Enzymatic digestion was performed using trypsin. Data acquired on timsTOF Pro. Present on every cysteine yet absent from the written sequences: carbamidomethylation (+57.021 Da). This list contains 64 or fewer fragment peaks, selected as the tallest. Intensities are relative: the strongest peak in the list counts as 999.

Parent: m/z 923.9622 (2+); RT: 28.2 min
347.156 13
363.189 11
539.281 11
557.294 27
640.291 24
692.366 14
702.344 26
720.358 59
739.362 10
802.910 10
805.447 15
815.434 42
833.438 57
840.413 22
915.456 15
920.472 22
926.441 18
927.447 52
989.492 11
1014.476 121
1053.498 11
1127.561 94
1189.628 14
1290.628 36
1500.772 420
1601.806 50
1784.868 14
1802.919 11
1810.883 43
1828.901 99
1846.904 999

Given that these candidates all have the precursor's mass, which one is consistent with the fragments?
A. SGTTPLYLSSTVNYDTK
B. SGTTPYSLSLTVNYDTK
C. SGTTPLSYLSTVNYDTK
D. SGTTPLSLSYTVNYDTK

(A)

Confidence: confident
What each peak is:
347.16 → b4
363.19 → y3
539.28 → b6-18
557.29 → b6
640.29 → y5
692.37 → a7
720.36 → b7
739.36 → y6
805.45 → a8
815.43 → b8-18
833.44 → b8
840.41 → y7
915.46 → precursor-17^2
920.47 → b9
927.45 → y8
989.49 → b10-18
1014.48 → y9
1127.56 → y10
1189.63 → b12-18
1290.63 → y11
1500.77 → y13
1601.81 → y14
1846.90 → precursor